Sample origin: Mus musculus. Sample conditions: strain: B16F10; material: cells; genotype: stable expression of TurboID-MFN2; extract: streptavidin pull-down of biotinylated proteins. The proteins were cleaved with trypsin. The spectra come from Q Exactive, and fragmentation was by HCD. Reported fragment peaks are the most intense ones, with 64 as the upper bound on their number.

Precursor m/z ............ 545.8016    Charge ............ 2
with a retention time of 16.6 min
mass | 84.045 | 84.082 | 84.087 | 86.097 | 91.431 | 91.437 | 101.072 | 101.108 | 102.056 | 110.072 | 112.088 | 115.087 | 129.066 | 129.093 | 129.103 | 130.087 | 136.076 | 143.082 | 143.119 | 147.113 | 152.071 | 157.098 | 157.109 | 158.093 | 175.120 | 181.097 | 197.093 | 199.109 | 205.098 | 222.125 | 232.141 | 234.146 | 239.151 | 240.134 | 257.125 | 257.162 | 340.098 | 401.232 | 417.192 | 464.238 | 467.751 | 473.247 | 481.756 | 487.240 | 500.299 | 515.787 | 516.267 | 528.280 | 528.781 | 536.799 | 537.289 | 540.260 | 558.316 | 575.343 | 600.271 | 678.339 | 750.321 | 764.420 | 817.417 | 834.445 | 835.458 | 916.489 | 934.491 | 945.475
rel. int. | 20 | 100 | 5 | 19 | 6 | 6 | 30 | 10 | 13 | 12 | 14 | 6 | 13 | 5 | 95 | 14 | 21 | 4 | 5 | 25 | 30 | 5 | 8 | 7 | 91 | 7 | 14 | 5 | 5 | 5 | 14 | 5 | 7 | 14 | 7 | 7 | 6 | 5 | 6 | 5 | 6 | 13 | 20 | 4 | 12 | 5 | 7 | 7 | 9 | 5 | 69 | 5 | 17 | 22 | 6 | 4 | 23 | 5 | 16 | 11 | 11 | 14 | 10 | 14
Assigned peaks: y1+ = 175.120; y4+ = 575.343; y6+ = 834.445; y7++ = 481.756; b2+ = 257.162; b3+ = 417.192; b4+ = 516.267; b7+ = 916.489; y1-H2O+ = 157.109; y1-NH3+ = 158.093; y4-NH3+ = 558.316; y6-NH3+ = 817.417; y7-NH3+ = 945.475; y7-NH3++ = 473.247; b2-H2O+ = 239.151; b2-NH3+ = 240.134; a1+ = 101.108; prec-H2O++ = 536.799; prec-NH3++ = 537.289; internal PFR = 401.232; internal VPFR = 500.299; Imm-Q-NH3 = 84.045; Imm-K-NH3 = 84.082; Imm-Q = 101.072; Imm-R-NH3 = 112.088
Shortlist:
#1 KQC[+57.0215]VPFRR [secure, 98%]
Modified residues: carbamidomethylation on C3
Chemical formula: C47H79N17O11S
Precursor mass error: +1.9 ppm
Matched intensity: 55%
Backbone bonds with an ion: 5 of 7